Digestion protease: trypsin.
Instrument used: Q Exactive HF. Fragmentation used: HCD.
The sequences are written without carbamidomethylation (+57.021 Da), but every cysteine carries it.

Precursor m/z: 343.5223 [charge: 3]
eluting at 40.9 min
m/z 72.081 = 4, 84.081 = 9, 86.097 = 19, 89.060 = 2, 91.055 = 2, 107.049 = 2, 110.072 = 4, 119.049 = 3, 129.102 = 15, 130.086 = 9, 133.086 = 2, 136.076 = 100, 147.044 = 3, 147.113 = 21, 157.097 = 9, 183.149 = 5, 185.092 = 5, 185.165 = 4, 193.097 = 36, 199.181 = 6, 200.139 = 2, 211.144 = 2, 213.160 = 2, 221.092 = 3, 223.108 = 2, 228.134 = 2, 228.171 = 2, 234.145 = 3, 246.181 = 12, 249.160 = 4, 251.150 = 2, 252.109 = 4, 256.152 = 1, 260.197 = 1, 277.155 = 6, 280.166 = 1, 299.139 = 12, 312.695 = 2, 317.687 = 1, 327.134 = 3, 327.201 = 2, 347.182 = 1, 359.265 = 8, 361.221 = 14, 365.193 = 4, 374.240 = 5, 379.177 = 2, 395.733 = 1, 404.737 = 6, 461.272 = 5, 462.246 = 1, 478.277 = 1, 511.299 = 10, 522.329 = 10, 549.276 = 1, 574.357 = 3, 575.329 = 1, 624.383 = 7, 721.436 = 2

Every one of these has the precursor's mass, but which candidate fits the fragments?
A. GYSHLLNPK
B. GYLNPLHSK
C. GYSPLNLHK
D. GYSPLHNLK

D (GYSPLHNLK).

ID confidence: very high
Identified fragments:
m/z 84.081: immonium K-NH3
m/z 86.097: immonium L/I
m/z 110.072: immonium H
m/z 129.102: y1-H2O
m/z 130.086: y1-NH3
m/z 136.076: immonium Y
m/z 147.113: y1
m/z 157.097: internal SP-CO
m/z 183.149: internal PL-CO
m/z 185.092: internal SP
m/z 193.097: a2
m/z 200.139: internal NL-CO
m/z 211.144: internal PL
m/z 221.092: b2
m/z 228.134: internal NL
m/z 251.150: internal LH
m/z 252.109: internal HN
m/z 256.152: y4 2+
m/z 260.197: y2
m/z 312.695: y5 2+
m/z 361.221: y6 2+
m/z 365.193: internal LHN
m/z 374.240: y3
m/z 395.733: y7-H2O 2+
m/z 404.737: y7 2+
m/z 462.246: internal PLHN
m/z 478.277: internal LHNL
m/z 511.299: y4
m/z 575.329: internal PLHNL
m/z 624.383: y5
m/z 721.436: y6